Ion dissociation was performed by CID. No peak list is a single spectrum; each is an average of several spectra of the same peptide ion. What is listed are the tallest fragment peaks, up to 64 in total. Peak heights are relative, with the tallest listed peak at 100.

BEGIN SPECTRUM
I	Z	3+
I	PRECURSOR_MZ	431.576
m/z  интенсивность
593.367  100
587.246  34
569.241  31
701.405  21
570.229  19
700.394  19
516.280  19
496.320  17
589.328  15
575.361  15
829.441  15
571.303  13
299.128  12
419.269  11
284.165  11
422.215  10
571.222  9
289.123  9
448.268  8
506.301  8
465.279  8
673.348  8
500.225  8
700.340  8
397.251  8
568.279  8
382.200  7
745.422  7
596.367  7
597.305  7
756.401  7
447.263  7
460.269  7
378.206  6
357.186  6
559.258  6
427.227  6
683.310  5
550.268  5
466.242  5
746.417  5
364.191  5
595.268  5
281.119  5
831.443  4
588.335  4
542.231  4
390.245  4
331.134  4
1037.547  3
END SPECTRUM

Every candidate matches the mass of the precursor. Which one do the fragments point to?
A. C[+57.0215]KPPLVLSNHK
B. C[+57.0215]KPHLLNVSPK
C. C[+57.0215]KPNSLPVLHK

C fits best. Ion matches (b and y): 3 for A, 1 for B and 8 for C.

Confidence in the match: 99%
Marked peaks: 281.12 int PNS-18, 284.17 y(2), 289.12 b(2), 299.13 int PNS, 397.25 y(3), 427.23 int KPNS, 447.26 int PVLH, 496.32 y(4), 500.23 b(4), 559.26 a(5), 569.24 b(5)-18, 570.23 b(5)-17, 587.25 b(5), 593.37 y(5), 683.31 b(6)-17, 700.34 b(6)